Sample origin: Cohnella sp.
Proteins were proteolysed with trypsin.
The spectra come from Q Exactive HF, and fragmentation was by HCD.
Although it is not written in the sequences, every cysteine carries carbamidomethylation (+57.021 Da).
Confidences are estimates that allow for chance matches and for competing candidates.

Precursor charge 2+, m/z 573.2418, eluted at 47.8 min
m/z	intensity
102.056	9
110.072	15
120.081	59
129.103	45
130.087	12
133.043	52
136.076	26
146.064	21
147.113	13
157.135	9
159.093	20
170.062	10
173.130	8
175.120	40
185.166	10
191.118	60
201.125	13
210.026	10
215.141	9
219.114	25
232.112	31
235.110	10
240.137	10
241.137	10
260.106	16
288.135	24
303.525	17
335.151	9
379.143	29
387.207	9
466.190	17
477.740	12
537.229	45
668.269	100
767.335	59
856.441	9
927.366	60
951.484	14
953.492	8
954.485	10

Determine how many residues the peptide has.
It has 9 residues.

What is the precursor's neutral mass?
1144.469 Da; that is (m/z − 1.00728) times 2.

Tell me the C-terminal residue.
It is arginine (R).

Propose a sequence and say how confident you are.
AFCVMAMCR
Assignment confidence: 99%

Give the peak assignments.
y(5) (668.269), y(7) (927.366), a(2) (191.118), immonium F (120.081), y(6) (767.335), immonium C(cam) (133.043), y(4) (537.229), y(1) (175.120), int. CV-CO (232.112), b(3) (379.143), b(2) (219.114), y(3) (466.190), int. CV (260.106), y(2) (335.151)

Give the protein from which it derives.
Diaminopimelate decarboxylase (lysA, A0A3D9I082, Cohnella phaseoli), residues 67 to 75 (other genes whose proteins hold it: 1).

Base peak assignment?
The peak at m/z 668.269 is y(5): the last 5 residues (MAMCR), charge 1+.